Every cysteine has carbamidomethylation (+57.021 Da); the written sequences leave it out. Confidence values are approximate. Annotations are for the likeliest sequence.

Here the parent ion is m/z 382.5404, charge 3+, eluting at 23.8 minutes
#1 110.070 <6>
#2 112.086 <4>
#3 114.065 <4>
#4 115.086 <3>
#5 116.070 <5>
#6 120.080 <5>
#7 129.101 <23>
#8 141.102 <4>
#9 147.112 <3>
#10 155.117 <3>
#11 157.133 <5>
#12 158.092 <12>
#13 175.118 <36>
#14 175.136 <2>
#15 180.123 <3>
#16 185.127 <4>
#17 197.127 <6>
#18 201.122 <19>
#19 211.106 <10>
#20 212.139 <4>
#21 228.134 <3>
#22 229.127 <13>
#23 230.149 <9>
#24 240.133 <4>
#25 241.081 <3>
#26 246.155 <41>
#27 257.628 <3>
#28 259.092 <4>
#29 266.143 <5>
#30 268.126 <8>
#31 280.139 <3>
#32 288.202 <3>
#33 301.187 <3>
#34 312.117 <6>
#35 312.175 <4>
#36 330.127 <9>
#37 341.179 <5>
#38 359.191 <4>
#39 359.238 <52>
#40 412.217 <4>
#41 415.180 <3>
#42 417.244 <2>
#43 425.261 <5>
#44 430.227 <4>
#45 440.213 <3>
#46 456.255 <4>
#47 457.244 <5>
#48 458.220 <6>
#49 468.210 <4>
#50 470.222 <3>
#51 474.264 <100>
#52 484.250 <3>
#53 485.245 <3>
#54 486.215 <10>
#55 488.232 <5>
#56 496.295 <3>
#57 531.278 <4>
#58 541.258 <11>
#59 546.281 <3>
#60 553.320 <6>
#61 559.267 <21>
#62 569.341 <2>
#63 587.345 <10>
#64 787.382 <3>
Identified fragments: imm R-NH3 112.086; internal AL-CO 157.133; y1-NH3 158.092; y1 175.118; y3++ 180.123; internal AL 185.127; b2-H2O 212.139; y2-NH3 229.127; b2 230.149; internal EE-H2O 241.081; y2 246.155; internal EE 259.092; b5++ 280.139; internal EEA-H2O 312.117; internal EEA 330.127; b3-H2O 341.179; b3 359.191; y3 359.238; y4-H2O 456.255; internal KEEA 458.220; b4-H2O 470.222; y4 474.264; b4 488.232; a5 531.278; b5-H2O 541.258; b5 559.267; y5-H2O 569.341; y5 587.345; b7 787.382
Rank 1: TKEEALDIAR [firm, 98%]
Calculated monoisotopic mass: 1144.6088 Da
Mass error: -8.2 ppm
Intensity explained: 68%
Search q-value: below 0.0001

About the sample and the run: Proteins were proteolysed with trypsin. The instrument in this experiment was Orbitrap Exploris 480; ions were fragmented by HCD.